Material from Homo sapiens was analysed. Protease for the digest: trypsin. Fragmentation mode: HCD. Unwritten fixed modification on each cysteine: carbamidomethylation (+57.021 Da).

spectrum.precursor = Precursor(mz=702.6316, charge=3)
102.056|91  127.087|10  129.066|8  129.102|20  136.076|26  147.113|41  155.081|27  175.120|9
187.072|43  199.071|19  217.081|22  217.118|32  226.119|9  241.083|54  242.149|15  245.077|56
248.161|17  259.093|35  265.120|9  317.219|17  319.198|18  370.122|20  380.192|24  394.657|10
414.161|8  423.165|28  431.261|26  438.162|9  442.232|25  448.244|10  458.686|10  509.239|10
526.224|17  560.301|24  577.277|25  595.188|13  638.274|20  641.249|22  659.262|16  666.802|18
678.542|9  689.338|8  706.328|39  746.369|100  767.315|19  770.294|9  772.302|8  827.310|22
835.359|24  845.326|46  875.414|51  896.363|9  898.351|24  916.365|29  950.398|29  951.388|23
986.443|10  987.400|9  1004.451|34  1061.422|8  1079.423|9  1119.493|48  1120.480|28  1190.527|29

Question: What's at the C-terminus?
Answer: That is lysine (K).

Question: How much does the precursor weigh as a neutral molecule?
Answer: Using (m/z − 1.00728) × 3, the mass is 2104.873 Da.

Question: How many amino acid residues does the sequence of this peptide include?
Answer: 21 residues.

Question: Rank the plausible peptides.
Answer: QGASEADEGAADEEGEENGLK
Certainty: confident

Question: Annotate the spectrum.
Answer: y1 at 147.113 | y3 at 317.219 | y4 at 431.261 | y5 at 560.301 | y6 at 689.338 | y7 at 746.369 | y8 at 875.414 | y9 at 1004.451 | y10 at 1119.493 | y11 at 1190.527 | b7 at 659.262 | b9 at 845.326 | b10 at 916.365 | b11 at 987.400 | y1-H2O at 129.102 | y9-H2O at 986.443 | b6-H2O at 526.224 | b7-H2O at 641.249 | b8-H2O at 770.294 | b9-H2O at 827.310 | b10-H2O at 898.351 | Imm-E at 102.056

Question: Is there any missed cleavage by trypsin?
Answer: None.

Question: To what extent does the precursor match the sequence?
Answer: Calculation gives m/z 702.6296, hence an error of +2.9 ppm.

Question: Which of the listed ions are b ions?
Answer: b7, b9, b10 and b11.

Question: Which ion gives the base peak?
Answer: m/z 746.369 is labelled y7, which refers to the last 7 residues (GEENGLK), charge 1+.